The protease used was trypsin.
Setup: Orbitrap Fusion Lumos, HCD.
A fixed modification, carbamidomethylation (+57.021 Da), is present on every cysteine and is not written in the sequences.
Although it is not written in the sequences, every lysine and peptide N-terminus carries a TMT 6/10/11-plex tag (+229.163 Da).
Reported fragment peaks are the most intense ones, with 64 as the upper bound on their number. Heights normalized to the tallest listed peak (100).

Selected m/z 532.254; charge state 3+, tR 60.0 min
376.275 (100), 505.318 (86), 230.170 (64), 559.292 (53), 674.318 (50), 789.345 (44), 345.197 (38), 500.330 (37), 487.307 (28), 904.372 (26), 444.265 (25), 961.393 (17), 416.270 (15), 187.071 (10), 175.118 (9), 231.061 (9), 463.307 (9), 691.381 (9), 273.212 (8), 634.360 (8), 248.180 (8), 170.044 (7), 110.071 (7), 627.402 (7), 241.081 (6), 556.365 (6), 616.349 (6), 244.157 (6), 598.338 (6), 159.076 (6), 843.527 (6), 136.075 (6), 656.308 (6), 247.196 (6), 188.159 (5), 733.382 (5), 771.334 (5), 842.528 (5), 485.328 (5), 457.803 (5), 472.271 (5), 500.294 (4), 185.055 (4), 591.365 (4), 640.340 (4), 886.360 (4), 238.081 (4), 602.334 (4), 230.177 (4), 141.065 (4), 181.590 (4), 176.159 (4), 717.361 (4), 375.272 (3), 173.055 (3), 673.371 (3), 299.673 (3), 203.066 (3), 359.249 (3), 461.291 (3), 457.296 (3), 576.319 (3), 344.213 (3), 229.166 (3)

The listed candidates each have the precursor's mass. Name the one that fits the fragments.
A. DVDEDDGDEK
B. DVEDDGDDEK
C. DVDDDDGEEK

It is C, DVDDDDGEEK. Matching the b and y ions to the spectrum gives 5 for A, 4 for B and 11 for C.

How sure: 99%
Assigned peaks: GE-CO internal at 159.076 | DG internal at 173.055 | GE internal at 187.071 | DD-CO internal at 203.066 | whole tag at 230.170 | DD internal at 231.061 | y2-H2O++ at 244.157 | b1 at 345.197 | y1-NH3 at 359.249 | y1 at 376.275 | a2 at 416.270 | b2 at 444.265 | y2-H2O at 487.307 | y2 at 505.318 | b3 at 559.292 | y3-H2O at 616.349 | y3 at 634.360 | b4-H2O at 656.308 | y4-H2O at 673.371 | b4 at 674.318 | y4 at 691.381 | b5-H2O at 771.334 | b5 at 789.345 | b6-H2O at 886.360 | b6 at 904.372 | b7 at 961.393